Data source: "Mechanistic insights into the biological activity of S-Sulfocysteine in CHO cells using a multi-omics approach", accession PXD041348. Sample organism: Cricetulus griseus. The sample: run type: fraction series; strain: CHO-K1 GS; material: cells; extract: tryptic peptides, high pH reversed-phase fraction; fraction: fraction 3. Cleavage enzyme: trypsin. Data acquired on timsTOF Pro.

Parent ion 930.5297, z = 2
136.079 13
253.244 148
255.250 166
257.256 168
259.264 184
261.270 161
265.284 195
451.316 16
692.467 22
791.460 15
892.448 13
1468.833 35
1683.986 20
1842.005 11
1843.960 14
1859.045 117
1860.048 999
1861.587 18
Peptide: (tmtpro)-QAMQEYIAAVK(tmtpro) (confidence 90%)
Elemental formula: C71[13C]14H140N16[15N]4O23S
Intensity explained: 45%
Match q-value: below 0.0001
From protein: Acyl-CoA-binding domain-containing protein 6 (Acbd6, G3H7I4)
Taxon: Cricetulus griseus
Measured neutral mass: 1859.045 Da
Order not shown by the fragments: Q1-E5, Y6-I7, A8-V10
Peak identities: 451.316 y1, 692.467 y4, 892.448 b5, 1860.048 precursor